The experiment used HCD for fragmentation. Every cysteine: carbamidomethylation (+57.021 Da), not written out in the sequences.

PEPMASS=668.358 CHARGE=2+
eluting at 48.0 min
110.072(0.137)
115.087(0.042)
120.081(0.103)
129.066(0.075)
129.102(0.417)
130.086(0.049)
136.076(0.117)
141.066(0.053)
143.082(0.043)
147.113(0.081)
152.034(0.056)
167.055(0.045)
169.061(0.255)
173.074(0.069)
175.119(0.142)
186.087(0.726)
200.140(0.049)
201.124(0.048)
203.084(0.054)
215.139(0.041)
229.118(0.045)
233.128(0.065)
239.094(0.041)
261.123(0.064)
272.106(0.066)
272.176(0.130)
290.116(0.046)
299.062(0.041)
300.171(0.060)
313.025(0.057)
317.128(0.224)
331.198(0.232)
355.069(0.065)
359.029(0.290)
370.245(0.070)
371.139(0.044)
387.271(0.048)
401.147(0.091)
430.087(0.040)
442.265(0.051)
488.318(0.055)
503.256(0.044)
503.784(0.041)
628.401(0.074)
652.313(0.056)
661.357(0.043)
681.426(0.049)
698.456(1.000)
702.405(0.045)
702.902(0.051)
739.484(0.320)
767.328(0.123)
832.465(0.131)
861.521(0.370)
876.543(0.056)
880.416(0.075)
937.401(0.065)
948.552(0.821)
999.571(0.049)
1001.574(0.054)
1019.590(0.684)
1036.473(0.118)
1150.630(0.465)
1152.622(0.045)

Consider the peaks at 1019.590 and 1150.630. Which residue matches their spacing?
The distance between the peaks is 131.040, which fits the residue mass of methionine (M), 131.040.

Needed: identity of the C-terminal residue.
Arginine, R.

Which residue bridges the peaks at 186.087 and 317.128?
gap=131.041; residue=methionine (M); residue mass=131.040

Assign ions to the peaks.
y1+ at 175.12; y3+ at 387.27; y4+ at 488.32; y6+ at 698.46; y7+ at 861.52; y8+ at 948.55; y9+ at 1019.59; y10+ at 1150.63; b2+ at 186.09; b3+ at 317.13; y3-NH3+ at 370.25; y6-NH3+ at 681.43; y9-H2O+ at 1001.57; b2-NH3+ at 169.06; b4-NH3+ at 371.14; internal-MA at 203.08; internal-LT at 215.14; internal-YP-CO at 233.13; internal-YP at 261.12; internal-MAS-H2O at 272.11; internal-MAS at 290.12; imm. Y at 136.08

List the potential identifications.
GQMASYPLTLVR
ID confidence: 99%

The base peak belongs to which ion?
At m/z 698.456: y6+, corresponding to the last 6 residues (PLTLVR), charge 1+.

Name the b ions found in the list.
b2 and b3.

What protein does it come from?
Mitochondrial carrier protein SCaMC-3L (SLC25A41, Q8N5S1), residues 296 to 307.